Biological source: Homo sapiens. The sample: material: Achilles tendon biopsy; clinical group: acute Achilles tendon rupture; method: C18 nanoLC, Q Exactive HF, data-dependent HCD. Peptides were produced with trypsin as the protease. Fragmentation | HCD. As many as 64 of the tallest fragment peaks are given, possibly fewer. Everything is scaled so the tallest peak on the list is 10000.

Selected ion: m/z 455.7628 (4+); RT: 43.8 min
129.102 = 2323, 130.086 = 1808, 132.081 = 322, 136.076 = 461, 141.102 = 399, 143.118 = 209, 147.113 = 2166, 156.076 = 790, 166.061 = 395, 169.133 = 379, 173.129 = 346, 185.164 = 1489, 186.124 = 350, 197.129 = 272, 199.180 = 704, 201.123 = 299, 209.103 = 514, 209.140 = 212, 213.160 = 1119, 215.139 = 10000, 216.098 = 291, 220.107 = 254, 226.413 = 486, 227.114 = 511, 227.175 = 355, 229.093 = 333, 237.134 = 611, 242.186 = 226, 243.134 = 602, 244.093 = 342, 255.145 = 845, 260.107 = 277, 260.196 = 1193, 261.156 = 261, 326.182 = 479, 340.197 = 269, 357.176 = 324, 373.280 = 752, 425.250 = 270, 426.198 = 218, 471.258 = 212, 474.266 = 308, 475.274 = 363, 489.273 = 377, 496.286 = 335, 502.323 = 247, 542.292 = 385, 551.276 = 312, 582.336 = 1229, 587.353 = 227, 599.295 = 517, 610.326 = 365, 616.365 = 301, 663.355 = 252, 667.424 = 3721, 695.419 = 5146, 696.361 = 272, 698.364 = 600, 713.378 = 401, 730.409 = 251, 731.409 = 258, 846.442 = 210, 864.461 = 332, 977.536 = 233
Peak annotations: 147.113 -> y1, 260.196 -> y2, 373.280 -> y3, 502.323 -> y4, 616.365 -> y5, 730.409 -> y6, 237.134 -> b2, 864.461 -> b7, 977.536 -> b8, 489.273 -> b8++, 129.102 -> y1-H2O, 130.086 -> y1-NH3, 242.186 -> y2-H2O, 713.378 -> y6-NH3, 475.274 -> b4-H2O, 846.442 -> b7-H2O, 209.140 -> a2
Candidates, best first:
1) VHKQELELLNNELLK (almost certain)
Calculated monoisotopic mass: 1819.0203 Da
Error: +1.0 ppm
Intensity explained: 24%
Bonds covered: 9 of 14
Protein match: Angiopoietin-related protein 2 (ANGPTL2, Q9UKU9)
Location: 84-98
Measured neutral mass: 1819.022 Da